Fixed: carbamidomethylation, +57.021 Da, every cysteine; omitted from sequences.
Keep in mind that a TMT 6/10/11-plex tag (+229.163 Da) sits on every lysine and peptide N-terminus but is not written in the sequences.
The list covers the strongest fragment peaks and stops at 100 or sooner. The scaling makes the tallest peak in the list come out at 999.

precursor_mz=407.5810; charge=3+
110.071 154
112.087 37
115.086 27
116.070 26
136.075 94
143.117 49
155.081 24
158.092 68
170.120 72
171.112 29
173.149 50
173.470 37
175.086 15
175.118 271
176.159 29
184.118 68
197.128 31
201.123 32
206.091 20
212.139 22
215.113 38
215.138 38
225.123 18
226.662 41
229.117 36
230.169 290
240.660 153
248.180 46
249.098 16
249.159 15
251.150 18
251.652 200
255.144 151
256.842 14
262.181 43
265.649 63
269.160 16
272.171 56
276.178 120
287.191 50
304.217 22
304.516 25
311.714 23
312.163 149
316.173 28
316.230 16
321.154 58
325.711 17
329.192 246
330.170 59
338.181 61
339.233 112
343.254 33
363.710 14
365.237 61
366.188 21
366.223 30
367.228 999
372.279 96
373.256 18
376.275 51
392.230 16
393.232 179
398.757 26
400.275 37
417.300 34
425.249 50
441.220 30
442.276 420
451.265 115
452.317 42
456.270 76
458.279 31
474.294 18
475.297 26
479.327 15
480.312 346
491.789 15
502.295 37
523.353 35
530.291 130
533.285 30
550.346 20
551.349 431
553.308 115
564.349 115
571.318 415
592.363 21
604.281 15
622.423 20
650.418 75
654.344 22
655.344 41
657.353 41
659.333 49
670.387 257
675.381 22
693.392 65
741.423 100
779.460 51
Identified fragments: 367.228: b1 | 551.349: b3 | 442.276: y4 | 571.318: y5 | 480.312: b2 | 230.169: whole tag | 175.118: y1 | 670.387: y6 | 329.192: y3 | 110.071: imm. H | 240.660: b2^2 | 255.144: y2-17 | 312.163: y3-17 | 276.178: b3^2 | 553.308: y5-18 | 339.233: a1 | 741.423: y7 | 650.418: b4 | 158.092: y1-17 | 184.118: b1^2 | 272.171: y2 | 779.460: b5 | 425.249: y4-17 | 143.117: internal AV-28 | 452.317: a2 | 112.087: imm. R-17 | 229.117: internal VE | 523.353: a3 | 201.123: internal VE-28 | 171.112: internal AV | 155.081: internal GP | 622.423: a4 | 325.711: b4^2
Best candidate: HLAVELGPR
Reliability: confident, 99%
Molecular formula: C52[13C]4H94N15[15N]O14
Explained intensity: 65%
Bond coverage: 8 of 8
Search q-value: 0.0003
From protein: Reductase-like protein (CTHT_0051580, G0SDF3)
Protein positions: 189-197
Protein's organism: Chaetomium thermophilum
Precursor neutral mass: 1219.721 Da
Apparently also in the isolation window: YHELLYR, 3+, precursor 408.23. Ions: 338.181: y2 | 451.265: y3 | 530.291: b2 | 564.349: y4 | 659.333: b3 | 693.392: y5

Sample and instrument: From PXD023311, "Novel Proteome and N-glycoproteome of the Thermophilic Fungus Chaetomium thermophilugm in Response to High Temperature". The sample material stems from Thermochaetoides thermophila. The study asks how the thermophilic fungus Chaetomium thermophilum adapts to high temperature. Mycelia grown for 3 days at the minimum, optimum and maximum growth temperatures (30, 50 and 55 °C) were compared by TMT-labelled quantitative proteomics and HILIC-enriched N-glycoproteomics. Digestion protease: trypsin. Acquisition: HCD on Q Exactive Plus.